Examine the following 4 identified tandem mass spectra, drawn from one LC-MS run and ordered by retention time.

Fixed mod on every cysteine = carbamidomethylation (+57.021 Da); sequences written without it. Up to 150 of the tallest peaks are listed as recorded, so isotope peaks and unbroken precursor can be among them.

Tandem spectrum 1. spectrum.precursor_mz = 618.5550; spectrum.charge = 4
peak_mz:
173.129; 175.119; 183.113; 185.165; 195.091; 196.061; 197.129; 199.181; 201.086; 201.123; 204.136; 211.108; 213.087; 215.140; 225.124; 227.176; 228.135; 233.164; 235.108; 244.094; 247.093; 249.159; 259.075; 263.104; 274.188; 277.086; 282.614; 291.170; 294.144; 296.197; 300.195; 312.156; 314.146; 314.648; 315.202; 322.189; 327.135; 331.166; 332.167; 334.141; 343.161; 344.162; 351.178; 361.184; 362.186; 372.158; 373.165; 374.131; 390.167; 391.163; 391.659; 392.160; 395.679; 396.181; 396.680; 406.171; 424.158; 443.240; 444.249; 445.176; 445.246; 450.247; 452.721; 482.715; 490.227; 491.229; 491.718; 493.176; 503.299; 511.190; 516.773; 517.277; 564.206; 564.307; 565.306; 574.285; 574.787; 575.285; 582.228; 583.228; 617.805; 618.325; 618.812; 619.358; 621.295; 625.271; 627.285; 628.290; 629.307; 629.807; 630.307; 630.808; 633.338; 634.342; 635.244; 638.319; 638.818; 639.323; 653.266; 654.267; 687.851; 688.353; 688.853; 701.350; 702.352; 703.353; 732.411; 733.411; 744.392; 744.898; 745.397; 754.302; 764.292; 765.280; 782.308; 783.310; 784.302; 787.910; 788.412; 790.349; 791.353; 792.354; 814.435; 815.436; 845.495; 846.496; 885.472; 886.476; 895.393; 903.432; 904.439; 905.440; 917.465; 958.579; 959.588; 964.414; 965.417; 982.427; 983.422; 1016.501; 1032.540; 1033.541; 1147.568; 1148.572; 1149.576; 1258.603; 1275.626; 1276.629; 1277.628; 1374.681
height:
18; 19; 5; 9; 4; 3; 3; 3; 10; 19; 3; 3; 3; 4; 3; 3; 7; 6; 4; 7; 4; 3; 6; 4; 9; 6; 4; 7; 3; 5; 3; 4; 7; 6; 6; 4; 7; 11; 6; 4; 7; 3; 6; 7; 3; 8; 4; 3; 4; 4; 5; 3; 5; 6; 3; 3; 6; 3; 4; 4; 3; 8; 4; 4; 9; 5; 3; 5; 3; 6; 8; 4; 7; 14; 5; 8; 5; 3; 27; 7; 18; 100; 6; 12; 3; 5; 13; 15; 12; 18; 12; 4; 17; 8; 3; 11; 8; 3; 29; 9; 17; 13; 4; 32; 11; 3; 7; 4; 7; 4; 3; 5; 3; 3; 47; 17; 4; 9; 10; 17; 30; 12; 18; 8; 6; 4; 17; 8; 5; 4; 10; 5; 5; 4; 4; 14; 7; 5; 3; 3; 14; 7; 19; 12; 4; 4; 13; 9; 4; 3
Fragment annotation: LS-CO internal at 173.129, y1 at 175.119, LS-H2O internal at 183.113, b2 at 195.091, AE internal at 201.086, LS internal at 201.123, VQ internal at 228.135, DF-CO internal at 235.108, QD internal at 244.094, b5-H2O++ at 247.093, DF internal at 263.104, b6-H2O++ at 282.614, SLV internal at 300.195, y2 at 322.189, b7++ at 327.135, DFA internal at 334.141, VQD internal at 343.161, VQD internal M+1 at 344.162, y6++ at 351.178, GNDS internal at 374.131, QDF internal at 391.163, b8++ at 391.659, b8++ M+1 at 392.160, b4 at 424.158, y8++ at 443.240, y4 at 450.247, b10-H2O++ at 482.715, b10++ at 491.718, b5-H2O at 493.176, b5 at 511.190, y9++ at 516.773, y9++ M+1 at 517.277, y10++ at 574.285, y10++ M+1 at 574.787, y10++ M+2 at 575.285, b6 at 582.228, b6 M+1 at 583.228, a7 at 625.271, y11-H2O++ at 629.307, y11-NH3++ at 629.807, y11-NH3++ M+1 at 630.307, y11-NH3++ M+2 at 630.808, y11++ at 638.319, y11++ M+1 at 638.818, y11++ M+2 at 639.323, b7 at 653.266, b7 M+1 at 654.267, y12++ at 687.851, y12++ M+1 at 688.353, y12++ M+2 at 688.853, y6 at 701.350, y6 M+1 at 702.352, y6 M+2 at 703.353, y13++ at 744.392, y13++ M+1 at 744.898, y13++ M+2 at 745.397, b8-H2O at 764.292, b8-NH3 at 765.280, b8 at 782.308, b8 M+1 at 783.310, y14++ at 787.910, y14++ M+1 at 788.412, y7 at 814.435, y7 M+1 at 815.436, y8 at 885.472, y8 M+1 at 886.476, b9 at 895.393, b10-H2O at 964.414, b10-H2O M+1 at 965.417, b10 at 982.427, b10 M+1 at 983.422, y9 at 1032.540, y9 M+1 at 1033.541, y10 at 1147.568, y10 M+1 at 1148.572, y10 M+2 at 1149.576, y11-NH3 at 1258.603, y11 at 1275.626, y11 M+1 at 1276.629, y11 M+2 at 1277.628
Plausible peptides: {"HGNDSAAELSLVQDFALHNGAFR isolated at M+2": "99%"}
Mods: none
Monoisotopic mass: 2468.1833 Da
Backbone bonds with an ion: 18 of 22
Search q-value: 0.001

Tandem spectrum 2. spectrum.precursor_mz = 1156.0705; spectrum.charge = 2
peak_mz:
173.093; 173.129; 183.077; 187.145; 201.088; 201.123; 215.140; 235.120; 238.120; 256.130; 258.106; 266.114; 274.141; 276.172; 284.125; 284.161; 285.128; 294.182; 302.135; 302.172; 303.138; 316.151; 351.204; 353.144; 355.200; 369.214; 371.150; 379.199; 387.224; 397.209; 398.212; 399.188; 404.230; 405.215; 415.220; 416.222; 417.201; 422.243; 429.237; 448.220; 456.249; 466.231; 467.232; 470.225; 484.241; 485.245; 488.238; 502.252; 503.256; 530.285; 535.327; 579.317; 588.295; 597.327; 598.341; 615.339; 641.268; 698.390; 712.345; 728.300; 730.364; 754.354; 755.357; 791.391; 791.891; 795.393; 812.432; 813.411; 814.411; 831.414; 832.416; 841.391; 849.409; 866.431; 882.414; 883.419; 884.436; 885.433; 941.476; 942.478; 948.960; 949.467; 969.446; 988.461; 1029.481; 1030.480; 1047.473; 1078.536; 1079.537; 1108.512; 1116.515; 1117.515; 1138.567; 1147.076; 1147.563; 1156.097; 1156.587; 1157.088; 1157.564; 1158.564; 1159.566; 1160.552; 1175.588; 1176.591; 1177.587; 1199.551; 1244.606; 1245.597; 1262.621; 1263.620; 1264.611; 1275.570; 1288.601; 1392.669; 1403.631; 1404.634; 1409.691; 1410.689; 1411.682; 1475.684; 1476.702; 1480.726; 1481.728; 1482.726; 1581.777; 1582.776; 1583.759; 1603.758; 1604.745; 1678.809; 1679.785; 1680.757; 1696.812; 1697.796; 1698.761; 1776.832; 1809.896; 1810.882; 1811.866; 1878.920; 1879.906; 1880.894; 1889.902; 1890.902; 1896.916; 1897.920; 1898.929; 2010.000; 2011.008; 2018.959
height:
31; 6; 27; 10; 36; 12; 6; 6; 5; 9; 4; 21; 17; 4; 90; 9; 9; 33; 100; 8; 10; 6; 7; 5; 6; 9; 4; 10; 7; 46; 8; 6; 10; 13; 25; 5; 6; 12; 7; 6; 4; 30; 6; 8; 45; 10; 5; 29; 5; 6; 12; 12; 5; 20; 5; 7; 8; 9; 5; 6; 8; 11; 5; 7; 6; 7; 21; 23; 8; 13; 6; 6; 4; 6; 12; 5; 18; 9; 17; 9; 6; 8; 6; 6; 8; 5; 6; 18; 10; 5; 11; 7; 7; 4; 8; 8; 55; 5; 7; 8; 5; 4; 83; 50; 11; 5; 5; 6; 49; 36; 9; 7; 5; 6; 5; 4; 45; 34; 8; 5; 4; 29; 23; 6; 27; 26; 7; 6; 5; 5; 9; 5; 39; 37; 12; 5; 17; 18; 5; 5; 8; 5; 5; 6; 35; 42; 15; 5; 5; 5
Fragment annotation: a2 at 173.093, IS-CO internal at 173.129, b2-H2O at 183.077, TI-CO internal at 187.145, b2 at 201.088, IS internal at 201.123, TI internal at 215.140, PH internal at 235.120, a3 at 274.141, y2-H2O at 276.172, b3-H2O at 284.125, TIS-H2O internal at 284.161, b3-H2O M+1 at 285.128, y2 at 294.182, b3 at 302.135, TIS internal at 302.172, b3 M+1 at 303.138, SLD internal at 316.151, a4 at 387.224, b4-H2O at 397.209, b4-H2O M+1 at 398.212, y3-H2O at 404.230, y3-NH3 at 405.215, b4 at 415.220, b4 M+1 at 416.222, SLDT internal at 417.201, y3 at 422.243, ISLD internal at 429.237, b5-H2O at 484.241, b5-H2O M+1 at 485.245, b5 at 502.252, b5 M+1 at 503.256, y4 at 535.327, b6-H2O at 597.327, b6 at 615.339, PHENY internal at 641.268, y5 at 698.390, b7 at 730.364, PHENYL internal at 754.354, PHENYL internal M+1 at 755.357, y13++ at 791.391, y13++ M+1 at 791.891, y6 at 812.432, b8 at 831.414, b8 M+1 at 832.416, b9-H2O at 884.436, b9-H2O M+1 at 885.433, y7 at 941.476, y7 M+1 at 942.478, y16++ at 948.960, y16++ M+1 at 949.467, y8 at 1078.536, y8 M+1 at 1079.537, parent-NH3++ at 1147.563, y9-NH3 at 1158.564, y9-NH3 M+1 at 1159.566, y9 at 1175.588, y9 M+1 at 1176.591, y9 M+2 at 1177.587, y10-H2O at 1244.606, y10-NH3 at 1245.597, y10 at 1262.621, y10 M+1 at 1263.620, y11-NH3 at 1392.669, y11 at 1409.691, y11 M+1 at 1410.689, y11 M+2 at 1411.682, y12 at 1480.726, y12 M+1 at 1481.728, y12 M+2 at 1482.726, y13 at 1581.777, y13 M+1 at 1582.776, y14-NH3 at 1679.785, y14 at 1696.812, y15 at 1809.896, y16-H2O at 1878.920, y16-NH3 at 1879.906, y16-NH3 M+1 at 1880.894, b17 at 1889.902, b17 M+1 at 1890.902, y16 at 1896.916, y16 M+1 at 1897.920, y16 M+2 at 1898.929, y17 at 2010.000, y17 M+1 at 2011.008
Plausible peptides: {"[+42.0106]-SATISLDTAFSPHENYLQFK": "90%"}
Mods: acetylation on the N-terminus
Monoisotopic mass: 2310.1168 Da
Backbone bonds with an ion: 17 of 19
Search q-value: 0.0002

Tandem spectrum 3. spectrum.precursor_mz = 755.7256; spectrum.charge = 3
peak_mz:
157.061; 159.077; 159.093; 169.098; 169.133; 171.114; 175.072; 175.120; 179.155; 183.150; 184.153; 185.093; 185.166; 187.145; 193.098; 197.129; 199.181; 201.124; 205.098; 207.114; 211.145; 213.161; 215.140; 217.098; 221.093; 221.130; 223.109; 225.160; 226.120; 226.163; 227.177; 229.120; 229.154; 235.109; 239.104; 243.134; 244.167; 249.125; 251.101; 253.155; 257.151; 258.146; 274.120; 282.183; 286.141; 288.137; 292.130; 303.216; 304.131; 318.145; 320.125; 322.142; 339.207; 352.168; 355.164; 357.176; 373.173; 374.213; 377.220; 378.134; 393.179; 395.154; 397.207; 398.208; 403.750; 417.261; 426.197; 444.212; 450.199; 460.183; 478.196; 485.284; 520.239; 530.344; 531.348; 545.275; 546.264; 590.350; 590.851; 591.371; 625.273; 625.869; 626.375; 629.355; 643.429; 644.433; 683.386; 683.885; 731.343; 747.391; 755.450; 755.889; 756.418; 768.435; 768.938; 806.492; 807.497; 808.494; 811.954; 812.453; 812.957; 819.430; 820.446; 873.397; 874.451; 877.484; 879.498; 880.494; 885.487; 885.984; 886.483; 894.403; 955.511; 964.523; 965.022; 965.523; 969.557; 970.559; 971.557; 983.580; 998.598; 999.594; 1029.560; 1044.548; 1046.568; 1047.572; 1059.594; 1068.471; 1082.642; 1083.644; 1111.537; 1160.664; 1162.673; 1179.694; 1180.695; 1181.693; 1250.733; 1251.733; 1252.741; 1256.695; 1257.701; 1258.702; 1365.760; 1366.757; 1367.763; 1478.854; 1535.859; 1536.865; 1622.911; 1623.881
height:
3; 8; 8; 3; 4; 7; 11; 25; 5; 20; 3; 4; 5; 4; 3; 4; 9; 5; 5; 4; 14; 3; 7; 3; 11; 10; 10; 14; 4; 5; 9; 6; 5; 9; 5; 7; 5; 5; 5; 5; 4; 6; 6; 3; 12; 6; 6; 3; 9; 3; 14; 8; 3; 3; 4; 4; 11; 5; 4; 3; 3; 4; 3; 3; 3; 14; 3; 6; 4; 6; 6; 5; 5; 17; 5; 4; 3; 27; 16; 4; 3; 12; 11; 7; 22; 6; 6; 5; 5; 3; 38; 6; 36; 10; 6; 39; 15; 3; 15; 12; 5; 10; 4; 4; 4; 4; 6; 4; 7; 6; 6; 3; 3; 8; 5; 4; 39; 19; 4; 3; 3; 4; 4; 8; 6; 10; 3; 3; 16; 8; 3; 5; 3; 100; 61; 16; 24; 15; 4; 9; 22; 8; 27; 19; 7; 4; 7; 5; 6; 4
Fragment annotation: b2-H2O at 157.061, GT internal at 159.077, AP internal at 169.098, GL internal at 171.114, b2 at 175.072, y1 at 175.120, PL-CO internal at 183.150, PL-CO internal M+1 at 184.153, YG-CO internal at 193.098, LI-CO internal at 199.181, LD-CO internal at 201.124, FS-CO internal at 207.114, PL internal at 211.145, FS-H2O internal at 217.098, YG internal at 221.093, TF-CO internal at 221.130, LI internal at 227.177, LD internal at 229.120, FS internal at 235.109, TF internal at 249.125, SGL internal at 258.146, FSG-H2O internal at 274.120, APL internal at 282.183, GLD internal at 286.141, FSG internal at 292.130, y2 at 303.216, YGT-H2O internal at 304.131, b3-H2O at 320.125, YGT internal at 322.142, GLDA internal at 357.176, SGLD internal at 373.173, GTFS internal at 393.179, b4 at 395.154, LDAP internal at 397.207, y6++ at 403.750, y3 at 417.261, b5-H2O at 478.196, y7++ at 485.284, y4 at 530.344, y4 M+1 at 531.348, y9++ at 590.350, y9++ M+1 at 590.851, y10++ at 625.869, y10++ M+1 at 626.375, y5 at 643.429, y5 M+1 at 644.433, y11++ at 683.386, y11++ M+1 at 683.885, y13++ at 768.435, y13++ M+1 at 768.938, y6 at 806.492, y6 M+1 at 807.497, y6 M+2 at 808.494, y14++ at 811.954, y14++ M+1 at 812.453, y14++ M+2 at 812.957, y15++ at 885.487, y15++ M+1 at 885.984, y15++ M+2 at 886.483, y17-H2O++ at 955.511, y17++ at 964.523, y17++ M+1 at 965.022, y17++ M+2 at 965.523, y7 at 969.557, y7 M+1 at 970.559, y7 M+2 at 971.557, b11-H2O at 1068.471, y8 at 1082.642, y8 M+1 at 1083.644, y9-NH3 at 1162.673, y9 at 1179.694, y9 M+1 at 1180.695, y9 M+2 at 1181.693, y10 at 1250.733, y10 M+1 at 1251.733, y10 M+2 at 1252.741, y11 at 1365.760, y11 M+1 at 1366.757, y11 M+2 at 1367.763, y12 at 1478.854, y13 at 1535.859, y13 M+1 at 1536.865, y14 at 1622.911
Plausible peptides: {"SSYGTFSGLDAPLYYLINKR": "99%"}
Mods: none
Monoisotopic mass: 2264.1477 Da
Backbone bonds with an ion: 18 of 19
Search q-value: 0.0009

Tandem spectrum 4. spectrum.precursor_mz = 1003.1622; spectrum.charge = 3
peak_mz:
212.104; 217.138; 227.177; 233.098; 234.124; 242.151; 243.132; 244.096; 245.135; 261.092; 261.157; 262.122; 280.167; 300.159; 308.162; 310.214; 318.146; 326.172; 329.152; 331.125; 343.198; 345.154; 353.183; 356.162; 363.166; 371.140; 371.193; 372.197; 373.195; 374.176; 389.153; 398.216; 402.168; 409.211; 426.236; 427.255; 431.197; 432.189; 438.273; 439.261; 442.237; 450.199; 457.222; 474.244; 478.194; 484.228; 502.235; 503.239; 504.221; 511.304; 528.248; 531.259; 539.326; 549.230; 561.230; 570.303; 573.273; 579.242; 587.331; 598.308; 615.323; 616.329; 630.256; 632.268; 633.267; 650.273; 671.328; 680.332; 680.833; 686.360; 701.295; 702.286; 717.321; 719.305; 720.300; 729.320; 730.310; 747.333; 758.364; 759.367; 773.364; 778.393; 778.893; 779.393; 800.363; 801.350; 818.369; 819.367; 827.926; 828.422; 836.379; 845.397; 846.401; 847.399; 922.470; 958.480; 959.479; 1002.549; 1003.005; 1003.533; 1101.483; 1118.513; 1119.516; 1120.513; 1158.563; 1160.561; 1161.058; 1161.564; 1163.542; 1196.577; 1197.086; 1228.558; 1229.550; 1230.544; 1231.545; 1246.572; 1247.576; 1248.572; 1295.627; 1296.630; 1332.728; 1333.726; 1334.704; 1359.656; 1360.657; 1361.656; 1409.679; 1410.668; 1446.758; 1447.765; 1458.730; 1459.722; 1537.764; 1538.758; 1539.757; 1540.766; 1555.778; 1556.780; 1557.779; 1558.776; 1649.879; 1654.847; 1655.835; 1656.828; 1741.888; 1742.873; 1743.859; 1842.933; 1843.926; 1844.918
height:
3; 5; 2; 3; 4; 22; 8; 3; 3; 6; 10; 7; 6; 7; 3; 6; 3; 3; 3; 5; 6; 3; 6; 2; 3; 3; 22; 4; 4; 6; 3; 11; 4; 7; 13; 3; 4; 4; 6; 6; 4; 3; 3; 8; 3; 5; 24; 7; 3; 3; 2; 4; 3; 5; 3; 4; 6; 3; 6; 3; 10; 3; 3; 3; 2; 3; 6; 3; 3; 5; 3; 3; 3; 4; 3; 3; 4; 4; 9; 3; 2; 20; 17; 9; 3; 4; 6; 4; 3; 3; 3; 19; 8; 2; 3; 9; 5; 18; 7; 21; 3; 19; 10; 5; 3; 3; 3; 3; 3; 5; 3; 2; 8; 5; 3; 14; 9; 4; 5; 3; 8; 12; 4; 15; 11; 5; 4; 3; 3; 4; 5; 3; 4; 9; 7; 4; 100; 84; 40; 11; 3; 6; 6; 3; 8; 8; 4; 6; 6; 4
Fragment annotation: MI-CO internal at 217.138, EM-CO internal at 233.098, NF-CO internal at 234.124, b3 at 242.151, EN internal at 244.096, MI internal at 245.135, EM internal at 261.092, y2 at 261.157, NF internal at 262.122, GLE internal at 300.159, PVL internal at 310.214, SEN internal at 331.125, a4 at 343.198, b4-H2O at 353.183, NFT internal at 363.166, b4 at 371.193, b4 M+1 at 372.197, LEM internal at 374.176, y3 at 398.216, GLEM internal at 431.197, PVLQ internal at 438.273, NFTS internal at 450.199, SENF internal at 478.194, b5-H2O at 484.228, b5 at 502.235, b5 M+1 at 503.239, y4 at 511.304, PVLQC internal at 598.308, b6 at 615.323, b6 M+1 at 616.329, y5 at 671.328, y11++ at 680.332, y11++ M+1 at 680.833, b7 at 686.360, y6 at 758.364, y6 M+1 at 759.367, y13++ at 778.393, y13++ M+1 at 778.893, y13++ M+2 at 779.393, y14++ at 827.926, y14++ M+1 at 828.422, y7 at 845.397, y7 M+1 at 846.401, y7 M+2 at 847.399, y8 at 958.480, y8 M+1 at 959.479, y9-NH3 at 1101.483, y9 at 1118.513, y9 M+1 at 1119.516, y9 M+2 at 1120.513, y20++ at 1160.561, y20++ M+1 at 1161.058, y20++ M+2 at 1161.564, b11 at 1163.542, y10-H2O at 1228.558, y10-NH3 at 1229.550, y10-NH3 M+1 at 1230.544, y10-NH3 M+2 at 1231.545, y10 at 1246.572, y10 M+1 at 1247.576, y10 M+2 at 1248.572, y11 at 1359.656, y11 M+1 at 1360.657, y11 M+2 at 1361.656, y12 at 1458.730, y12 M+1 at 1459.722, y13-H2O at 1537.764, y13-NH3 at 1538.758, y13-NH3 M+1 at 1539.757, y13-NH3 M+2 at 1540.766, y13 at 1555.778, y13 M+1 at 1556.780, y13 M+2 at 1557.779, y13 M+3 at 1558.776, y14 at 1654.847, y15 at 1741.888, y16 at 1842.933, y16 M+1 at 1843.926, y16 M+2 at 1844.918
Plausible peptides: {"AGLEMIASENFTSVPVLQCLSSCLHNK isolated at M+2": "99%"}
Mods: only the fixed ones
Monoisotopic mass: 3004.4456 Da
Backbone bonds with an ion: 20 of 26
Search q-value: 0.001

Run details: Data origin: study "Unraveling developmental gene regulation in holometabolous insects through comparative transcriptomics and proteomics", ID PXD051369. Derived from Bombyx mori. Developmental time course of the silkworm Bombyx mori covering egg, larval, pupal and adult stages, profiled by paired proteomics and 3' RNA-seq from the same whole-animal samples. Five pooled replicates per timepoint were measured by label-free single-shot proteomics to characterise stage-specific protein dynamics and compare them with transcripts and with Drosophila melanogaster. Proteolytic enzyme: trypsin. Recorded with HCD fragmentation (instrument: Orbitrap Exploris 480).